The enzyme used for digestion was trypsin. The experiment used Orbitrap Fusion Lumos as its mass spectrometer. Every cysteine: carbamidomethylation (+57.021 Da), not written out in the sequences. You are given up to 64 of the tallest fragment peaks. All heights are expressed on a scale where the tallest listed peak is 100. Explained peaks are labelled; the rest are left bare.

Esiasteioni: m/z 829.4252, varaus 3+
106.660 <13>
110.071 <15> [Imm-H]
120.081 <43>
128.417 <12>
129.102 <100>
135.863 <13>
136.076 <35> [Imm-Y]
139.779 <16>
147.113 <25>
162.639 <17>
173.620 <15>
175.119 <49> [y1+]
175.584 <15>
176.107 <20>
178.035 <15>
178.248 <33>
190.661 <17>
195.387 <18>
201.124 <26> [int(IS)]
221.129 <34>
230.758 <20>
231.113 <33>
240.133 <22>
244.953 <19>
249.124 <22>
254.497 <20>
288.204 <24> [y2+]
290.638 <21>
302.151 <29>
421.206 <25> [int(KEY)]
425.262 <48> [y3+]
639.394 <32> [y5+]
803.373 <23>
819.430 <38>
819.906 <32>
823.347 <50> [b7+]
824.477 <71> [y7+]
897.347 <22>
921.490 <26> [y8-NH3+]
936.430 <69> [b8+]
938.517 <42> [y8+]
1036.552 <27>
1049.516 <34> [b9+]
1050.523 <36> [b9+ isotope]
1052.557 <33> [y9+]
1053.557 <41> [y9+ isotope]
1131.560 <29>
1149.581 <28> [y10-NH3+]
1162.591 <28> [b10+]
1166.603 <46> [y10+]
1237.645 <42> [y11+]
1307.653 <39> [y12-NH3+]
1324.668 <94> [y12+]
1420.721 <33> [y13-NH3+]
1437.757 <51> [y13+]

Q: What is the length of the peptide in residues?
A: 22 amino acid residues.

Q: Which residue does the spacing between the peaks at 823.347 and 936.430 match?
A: A gap of 113.083 fits leucine or isoleucine (L/I), residue mass 113.084.

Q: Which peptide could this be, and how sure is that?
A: TEKEYGDIIISANNNGQTLHLR
Certainty: 99%
Lower-ranked matches: none in contention

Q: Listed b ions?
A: b7, b8, b9 and b10.

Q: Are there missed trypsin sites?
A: 1 found, after K3.

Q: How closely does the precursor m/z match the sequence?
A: Against the calculated m/z of 829.4260, the error is -0.9 ppm.